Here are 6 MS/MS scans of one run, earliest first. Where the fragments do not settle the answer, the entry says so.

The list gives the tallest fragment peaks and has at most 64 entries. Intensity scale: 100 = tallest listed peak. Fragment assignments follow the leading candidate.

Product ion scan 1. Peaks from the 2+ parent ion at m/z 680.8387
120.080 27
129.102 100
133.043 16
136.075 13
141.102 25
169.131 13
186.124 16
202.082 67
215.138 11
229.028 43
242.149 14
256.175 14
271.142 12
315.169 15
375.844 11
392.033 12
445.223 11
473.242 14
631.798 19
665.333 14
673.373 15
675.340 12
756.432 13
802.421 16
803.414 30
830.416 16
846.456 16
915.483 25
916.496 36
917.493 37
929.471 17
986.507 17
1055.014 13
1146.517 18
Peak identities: y(2) at 215.138 | b(8) at 830.416 | b(9) at 929.471 | b(10) at 986.507 | b(11) at 1146.517 | a(8) at 802.421 | immonium C(cam) at 133.043
Interpretation: KLGGTC(+57.02)VNVGC(+57.02)VP
Probability correct: 90%
PTMs: carbamidomethylation on C6 and carbamidomethylation on C11; Species: Homo sapiens; Residues whose order the peaks leave open: K1-N8, V12-P13

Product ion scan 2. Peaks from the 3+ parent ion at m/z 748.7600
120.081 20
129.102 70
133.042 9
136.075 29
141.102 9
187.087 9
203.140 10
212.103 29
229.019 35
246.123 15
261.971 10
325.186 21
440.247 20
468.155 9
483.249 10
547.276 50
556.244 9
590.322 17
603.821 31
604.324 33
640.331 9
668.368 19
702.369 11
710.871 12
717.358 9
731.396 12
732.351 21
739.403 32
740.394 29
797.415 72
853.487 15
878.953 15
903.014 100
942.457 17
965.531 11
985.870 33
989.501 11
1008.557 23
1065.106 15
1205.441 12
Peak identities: y(4) at 440.247 | y(19)^2 at 965.531 | b(17)^2 at 853.487 | b(18)^2 at 903.014 | b(20)^2 at 1008.557 | b(21)^2 at 1065.106 | y(3)-18 at 325.186
Interpretation: KVSPRAASPAKPSSLDLVPNLP
Probability correct: 60%

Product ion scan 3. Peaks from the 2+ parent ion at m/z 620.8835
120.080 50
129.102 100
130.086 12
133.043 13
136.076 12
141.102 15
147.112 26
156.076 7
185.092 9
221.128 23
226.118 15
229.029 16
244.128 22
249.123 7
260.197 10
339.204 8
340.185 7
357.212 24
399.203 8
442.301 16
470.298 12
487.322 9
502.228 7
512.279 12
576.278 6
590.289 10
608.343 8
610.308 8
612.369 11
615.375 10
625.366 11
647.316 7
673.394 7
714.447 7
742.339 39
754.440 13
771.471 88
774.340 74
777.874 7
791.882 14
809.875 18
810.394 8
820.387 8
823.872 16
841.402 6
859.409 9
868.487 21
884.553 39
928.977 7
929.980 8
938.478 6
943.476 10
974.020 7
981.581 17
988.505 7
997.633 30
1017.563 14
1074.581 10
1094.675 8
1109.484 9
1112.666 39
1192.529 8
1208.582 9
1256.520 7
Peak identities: y(1) at 147.112 | y(2) at 260.197 | y(4) at 487.322 | y(5) at 615.375 | y(6) at 714.447 | y(7) at 771.471 | y(8) at 884.553 | y(9) at 997.633 | y(10) at 1112.666 | b(2) at 244.128 | b(3) at 357.212 | b(4) at 470.298 | b(7) at 754.440 | b(8) at 868.487 | b(9) at 981.581 | y(1)-18 at 129.102 | y(1)-17 at 130.086 | b(2)-18 at 226.118 | b(3)-18 at 339.204 | b(3)-17 at 340.185 | a(4) at 442.301 | prec-17^2 at 612.369
Interpretation: KDLIGVQNLLK
Probability correct: 99%
PTMs: none; Species: Homo sapiens; Residues whose order the peaks leave open: none

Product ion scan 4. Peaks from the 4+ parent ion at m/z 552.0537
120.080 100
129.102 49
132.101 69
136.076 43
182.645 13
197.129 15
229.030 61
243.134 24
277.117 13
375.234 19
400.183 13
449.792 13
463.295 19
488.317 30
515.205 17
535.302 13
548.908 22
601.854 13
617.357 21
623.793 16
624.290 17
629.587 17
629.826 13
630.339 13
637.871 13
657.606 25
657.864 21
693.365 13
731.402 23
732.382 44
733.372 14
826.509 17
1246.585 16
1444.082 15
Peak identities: y(3) at 375.234 | y(4) at 488.317 | y(5) at 617.357 | y(6) at 731.402 | b(7) at 826.509 | b(8)^2 at 463.295 | b(10)^2 at 601.854 | immonium Y at 136.076
Interpretation: KTRIIDVVYNASNNELVRT
Probability correct: 90%
PTMs: none; Species: Homo sapiens; Residues whose order the peaks leave open: K1-V7, Y9-N10, A11-N13, V17-T19

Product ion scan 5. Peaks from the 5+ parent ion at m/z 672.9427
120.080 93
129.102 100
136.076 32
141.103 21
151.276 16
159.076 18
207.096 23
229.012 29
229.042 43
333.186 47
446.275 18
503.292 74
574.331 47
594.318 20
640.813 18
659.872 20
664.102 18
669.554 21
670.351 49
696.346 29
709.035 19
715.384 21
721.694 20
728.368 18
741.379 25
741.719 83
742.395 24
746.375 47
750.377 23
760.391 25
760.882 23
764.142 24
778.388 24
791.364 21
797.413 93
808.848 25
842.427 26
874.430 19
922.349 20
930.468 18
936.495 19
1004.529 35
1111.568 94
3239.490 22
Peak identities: y(3) at 333.186 | y(4) at 446.275 | y(5) at 503.292 | y(6) at 574.331 | y(8) at 746.375 | y(9) at 874.430 | b(11)^2 at 696.346 | b(18)^3 at 721.694 | b(20)^3 at 778.388 | b(21)^3 at 797.413 | y(8)-18 at 728.368 | immonium F at 120.080 | immonium Y at 136.076
Interpretation: KYLDEDTIYHLQPSGRFVIGGPQGDAGLTGR
Probability correct: 90%
PTMs: none; Species: Homo sapiens; Residues whose order the peaks leave open: K1-L11, Q12-V18, I19-G20, G24-D25, T29-R31

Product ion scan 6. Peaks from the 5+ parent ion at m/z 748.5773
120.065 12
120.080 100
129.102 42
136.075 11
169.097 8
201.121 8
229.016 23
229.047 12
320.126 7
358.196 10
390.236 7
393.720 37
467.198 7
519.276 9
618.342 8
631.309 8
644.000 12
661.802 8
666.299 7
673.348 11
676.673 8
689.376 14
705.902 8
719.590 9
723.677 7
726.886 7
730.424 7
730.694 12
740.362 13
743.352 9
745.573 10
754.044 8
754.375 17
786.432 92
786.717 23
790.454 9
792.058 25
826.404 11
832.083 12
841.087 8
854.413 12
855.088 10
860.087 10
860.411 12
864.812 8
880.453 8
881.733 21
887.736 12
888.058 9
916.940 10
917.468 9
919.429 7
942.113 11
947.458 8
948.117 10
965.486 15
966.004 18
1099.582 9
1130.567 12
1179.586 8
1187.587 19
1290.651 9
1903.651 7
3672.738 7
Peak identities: y(4) at 390.236 | y(5) at 519.276 | y(6) at 618.342 | y(7) at 689.376 | y(8) at 786.432 | y(8)^2 at 393.720 | b(16)^2 at 965.486 | b(16)^3 at 644.000 | b(19)^2 at 1130.567 | b(19)^3 at 754.044 | b(20)^2 at 1187.587 | b(20)^3 at 792.058 | b(21)^3 at 841.087 | b(22)^3 at 860.087 | b(24)^3 at 947.458 | y(1)-18 at 129.102 | int. PA at 169.097 | int. LS at 201.121 | int. GFD at 320.126 | immonium F at 120.080 | b(19)^3 13C at 754.375
Interpretation: KAAM(+15.99)RETWLSENQRLVSQDNFGFDLPAVEAATK
Probability correct: 90%
PTMs: oxidation on M4; Species: Homo sapiens; Residues whose order the peaks leave open: K1-V16, S17-D19, F23-D24, A30-K33

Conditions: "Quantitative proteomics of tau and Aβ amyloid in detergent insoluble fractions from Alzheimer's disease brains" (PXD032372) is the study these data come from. Organism of origin: Homo sapiens. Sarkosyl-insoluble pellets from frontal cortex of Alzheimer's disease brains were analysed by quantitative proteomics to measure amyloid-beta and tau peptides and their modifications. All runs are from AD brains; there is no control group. Sample details: material: frontal cortex; clinical group: Alzheimer's disease. The peptides come from proteins digested with Lys-N. Mass spectrometer Orbitrap Eclipse, fragmentation HCD.